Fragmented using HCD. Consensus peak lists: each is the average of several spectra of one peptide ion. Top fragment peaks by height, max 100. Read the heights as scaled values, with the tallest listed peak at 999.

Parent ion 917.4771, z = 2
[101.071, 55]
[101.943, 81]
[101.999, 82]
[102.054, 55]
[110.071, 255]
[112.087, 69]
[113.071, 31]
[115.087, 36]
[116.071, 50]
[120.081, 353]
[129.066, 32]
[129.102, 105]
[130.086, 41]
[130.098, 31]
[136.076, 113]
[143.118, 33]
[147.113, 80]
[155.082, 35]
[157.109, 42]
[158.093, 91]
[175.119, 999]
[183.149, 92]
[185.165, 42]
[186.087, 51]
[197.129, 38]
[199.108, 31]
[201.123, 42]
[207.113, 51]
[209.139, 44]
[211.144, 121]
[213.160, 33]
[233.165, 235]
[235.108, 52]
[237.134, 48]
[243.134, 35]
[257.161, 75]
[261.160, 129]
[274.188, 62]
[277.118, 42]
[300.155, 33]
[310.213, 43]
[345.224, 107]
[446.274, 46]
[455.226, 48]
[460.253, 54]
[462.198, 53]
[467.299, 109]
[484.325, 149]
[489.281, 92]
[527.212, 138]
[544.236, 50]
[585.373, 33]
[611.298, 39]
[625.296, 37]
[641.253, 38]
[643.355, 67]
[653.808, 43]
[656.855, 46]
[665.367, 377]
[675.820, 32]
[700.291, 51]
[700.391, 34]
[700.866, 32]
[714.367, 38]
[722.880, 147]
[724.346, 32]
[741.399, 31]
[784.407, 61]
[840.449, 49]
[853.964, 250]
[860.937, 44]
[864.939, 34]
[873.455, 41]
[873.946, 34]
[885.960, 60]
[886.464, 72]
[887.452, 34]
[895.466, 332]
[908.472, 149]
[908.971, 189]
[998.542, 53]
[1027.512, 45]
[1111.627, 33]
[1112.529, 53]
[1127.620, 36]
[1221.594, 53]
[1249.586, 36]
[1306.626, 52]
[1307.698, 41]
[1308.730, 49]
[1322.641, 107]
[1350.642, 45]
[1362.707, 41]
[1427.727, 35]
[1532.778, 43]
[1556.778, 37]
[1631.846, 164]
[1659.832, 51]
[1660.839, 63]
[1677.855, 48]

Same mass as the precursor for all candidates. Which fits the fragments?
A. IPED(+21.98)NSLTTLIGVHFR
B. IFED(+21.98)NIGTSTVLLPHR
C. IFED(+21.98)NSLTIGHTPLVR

(C)
Tally of matched b and y ions: 4 for A, 8 for B and 16 for C.

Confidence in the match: 99%
Annotated peaks: imm E = 102.054; imm H = 110.071; imm R-NH3 = 112.087; imm F = 120.081; y(1)-H2O = 157.109; y(1)-NH3 = 158.093; y(1) = 175.119; int(PL-CO) = 183.149; int(LV-CO) = 185.165; int(TP) = 199.108; int(SL) = 201.123; int(PL) = 211.144; int(LV) = 213.160; a(2) = 233.165; y(2)-NH3 = 257.161; b(2) = 261.160; y(2) = 274.188; int(FE) = 277.118; int(PLV) = 310.213; y(4)-NH3 = 467.299; y(4) = 484.325; b(4) = 527.212; y(5) = 585.373; b(11)++ = 625.296; b(5) = 641.253; b(12)++ = 675.820; y(13)-NH3++ = 714.367; y(13)++ = 722.880; b(13)++ = 724.346; y(15)++ = 860.937; precursor-H2O++ = 908.472; precursor-NH3++ = 908.971; b(10) = 1112.529; a(11) = 1221.594; b(11) = 1249.586; a(12) = 1322.641; b(12) = 1350.642; y(13)-NH3 = 1427.727; y(14)-NH3 = 1556.778; a(15) = 1631.846; b(15) = 1659.832; b(15) isotope = 1660.839